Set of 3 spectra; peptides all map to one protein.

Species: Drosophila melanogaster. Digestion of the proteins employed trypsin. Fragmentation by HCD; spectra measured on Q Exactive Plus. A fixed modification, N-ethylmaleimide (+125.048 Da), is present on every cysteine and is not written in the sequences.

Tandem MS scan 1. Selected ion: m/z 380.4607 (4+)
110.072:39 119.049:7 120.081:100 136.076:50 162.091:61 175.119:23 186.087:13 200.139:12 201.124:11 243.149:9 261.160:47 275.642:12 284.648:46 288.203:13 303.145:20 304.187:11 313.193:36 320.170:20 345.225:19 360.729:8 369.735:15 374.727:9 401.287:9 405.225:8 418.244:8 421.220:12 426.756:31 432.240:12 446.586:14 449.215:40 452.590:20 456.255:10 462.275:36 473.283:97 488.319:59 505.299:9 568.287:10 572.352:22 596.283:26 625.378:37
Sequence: YREFANLHSLLR
Probability correct: 0.99
Annotation:
- 110.07: imm. H
- 120.08: imm. F
- 136.08: imm. Y
- 175.12: y1
- 186.09: int AN
- 201.12: int SL
- 288.20: y2
- 303.15: b2-NH3
- 304.19: y5-H2O²⁺
- 313.19: y5²⁺
- 320.17: b2
- 360.73: y6-H2O²⁺
- 369.74: y6²⁺
- 401.29: y3
- 418.24: y7-NH3²⁺
- 421.22: a3
- 426.76: y7²⁺
- 449.22: b3
- 452.59: y11³⁺
- 462.28: y8²⁺
- 488.32: y4
- 568.29: a4
- 596.28: b4
- 625.38: y5

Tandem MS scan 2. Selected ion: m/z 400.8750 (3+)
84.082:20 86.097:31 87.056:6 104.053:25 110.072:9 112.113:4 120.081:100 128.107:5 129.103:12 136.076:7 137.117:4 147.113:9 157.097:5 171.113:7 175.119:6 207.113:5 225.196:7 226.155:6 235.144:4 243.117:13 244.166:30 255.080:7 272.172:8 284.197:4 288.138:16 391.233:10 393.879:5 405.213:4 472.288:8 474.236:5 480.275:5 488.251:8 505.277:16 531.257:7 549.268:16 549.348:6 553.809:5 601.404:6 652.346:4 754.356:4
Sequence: KEFSGFNFPK
Probability correct: 0.99
Annotation:
- 84.08: imm. K-NH3
- 87.06: imm. N
- 120.08: imm. F
- 129.10: y1-H2O
- 147.11: y1
- 226.16: y2-H2O
- 244.17: y2
- 391.23: y3
- 405.21: b3
- 474.24: b4-H2O
- 488.25: y4-NH3
- 505.28: y4
- 531.26: b5-H2O
- 549.27: b5
- 652.35: y5

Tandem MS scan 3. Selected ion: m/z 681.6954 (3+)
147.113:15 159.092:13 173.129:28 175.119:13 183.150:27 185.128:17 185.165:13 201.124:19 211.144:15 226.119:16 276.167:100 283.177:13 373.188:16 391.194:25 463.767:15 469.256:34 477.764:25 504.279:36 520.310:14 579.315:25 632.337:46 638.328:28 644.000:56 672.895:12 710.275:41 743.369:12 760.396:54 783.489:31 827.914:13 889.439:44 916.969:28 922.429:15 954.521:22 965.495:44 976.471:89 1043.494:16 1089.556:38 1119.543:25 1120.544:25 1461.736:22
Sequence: LPGKWPFQLSEQQLDTR
Probability correct: 0.99
Annotation:
- 159.09: imm. W
- 173.13: int LS-CO
- 175.12: y1
- 183.15: a2
- 201.12: int LS
- 211.14: b2
- 276.17: y2
- 283.18: int PGK
- 373.19: y3-H2O
- 391.19: y3
- 469.26: b8-NH3²⁺
- 477.76: b8²⁺
- 504.28: y4
- 632.34: y5
- 644.00: y16³⁺
- 743.37: y6-NH3
- 760.40: y6
- 889.44: y7
- 916.97: y15²⁺
- 954.52: b8
- 965.50: y16²⁺
- 976.47: y8
- 1089.56: y9
- 1461.74: y12

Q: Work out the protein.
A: LD13361p (Snx27, Q9W486).

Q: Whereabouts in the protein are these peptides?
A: YREFANLHSLLR (202-213), KEFSGFNFPK (214-223), LPGKWPFQLSEQQLDTR (224-240).

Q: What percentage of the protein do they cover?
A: Sequence coverage is 7% (39 of 531 residues).